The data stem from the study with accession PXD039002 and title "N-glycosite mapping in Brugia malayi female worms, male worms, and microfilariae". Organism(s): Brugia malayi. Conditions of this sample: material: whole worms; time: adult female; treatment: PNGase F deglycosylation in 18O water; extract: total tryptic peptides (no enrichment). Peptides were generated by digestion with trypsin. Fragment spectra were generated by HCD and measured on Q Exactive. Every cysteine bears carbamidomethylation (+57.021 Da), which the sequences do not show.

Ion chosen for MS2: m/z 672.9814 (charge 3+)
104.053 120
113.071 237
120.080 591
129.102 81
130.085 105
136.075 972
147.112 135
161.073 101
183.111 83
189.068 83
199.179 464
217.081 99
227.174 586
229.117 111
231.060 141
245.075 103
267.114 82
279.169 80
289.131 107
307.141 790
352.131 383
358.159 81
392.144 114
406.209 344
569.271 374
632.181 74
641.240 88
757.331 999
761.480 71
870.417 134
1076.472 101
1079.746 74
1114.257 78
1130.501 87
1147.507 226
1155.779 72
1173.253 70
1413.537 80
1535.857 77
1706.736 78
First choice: LIIDEFDDDAIGMYVCK
Chance of being right: 0.99
Modifications: only the fixed ones; Calculated monoisotopic mass: 2015.9220 Da; Bond coverage: 8 of 16; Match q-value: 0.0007; Source protein: UNC-52/Perlecan, putative (Bm8494, A0A4E9FES7); Protein's organism: Brugia malayi; Measured neutral mass: 2015.922 Da
Annotation:
104.053: immonium M
120.080: immonium F
129.102: y1-H2O
130.085: y1-NH3
136.075: immonium Y
147.112: y1
161.073: int. GM-CO
189.068: int. GM
199.179: a2
217.081: int. DE-CO
227.174: b2
229.117: int. ID
231.060: int. DD
245.075: int. DE
289.131: y2-H2O
307.141: y2
352.131: int. GMY
358.159: int. IDE
392.144: int. DEF
406.209: y3
569.271: y4
757.331: y6
870.417: y7
1076.472: b9
1147.507: b10